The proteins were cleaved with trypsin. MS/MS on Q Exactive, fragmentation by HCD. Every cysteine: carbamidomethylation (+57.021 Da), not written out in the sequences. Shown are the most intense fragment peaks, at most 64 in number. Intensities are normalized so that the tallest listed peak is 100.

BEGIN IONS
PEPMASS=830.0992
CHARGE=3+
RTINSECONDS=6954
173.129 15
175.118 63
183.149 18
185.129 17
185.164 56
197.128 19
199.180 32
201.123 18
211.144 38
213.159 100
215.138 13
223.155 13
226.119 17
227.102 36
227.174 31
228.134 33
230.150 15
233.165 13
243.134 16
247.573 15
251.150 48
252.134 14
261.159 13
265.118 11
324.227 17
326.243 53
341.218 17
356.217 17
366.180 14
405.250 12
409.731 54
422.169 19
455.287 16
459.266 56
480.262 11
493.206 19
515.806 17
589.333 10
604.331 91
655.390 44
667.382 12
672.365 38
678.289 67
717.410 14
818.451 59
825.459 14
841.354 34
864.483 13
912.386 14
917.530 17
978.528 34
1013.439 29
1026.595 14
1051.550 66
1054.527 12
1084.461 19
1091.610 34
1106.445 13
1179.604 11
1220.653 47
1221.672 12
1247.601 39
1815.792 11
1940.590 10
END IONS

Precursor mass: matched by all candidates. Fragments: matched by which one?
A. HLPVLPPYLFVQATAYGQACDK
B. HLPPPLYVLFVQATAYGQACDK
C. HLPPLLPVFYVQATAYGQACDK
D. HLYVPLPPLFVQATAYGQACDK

Pick B, HLPPPLYVLFVQATAYGQACDK. Compare the matched b and y ions: 12 for A, 15 for B, 9 for C and 12 for D.

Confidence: 99%
Matched peaks: 678.289 = y6; 818.451 = b7; 459.266 = b8(2+); 409.731 = b7(2+); 251.150 = b2; 655.390 = b6; 841.354 = y7; 1013.439 = y9; 1084.461 = y10; 493.206 = y4; 422.169 = y3; 917.530 = b8; 515.806 = b9(2+); 912.386 = y8; 223.155 = a2; 405.250 = internal LPPP; 667.382 = internal PPPLYV; 589.333 = b10(2+)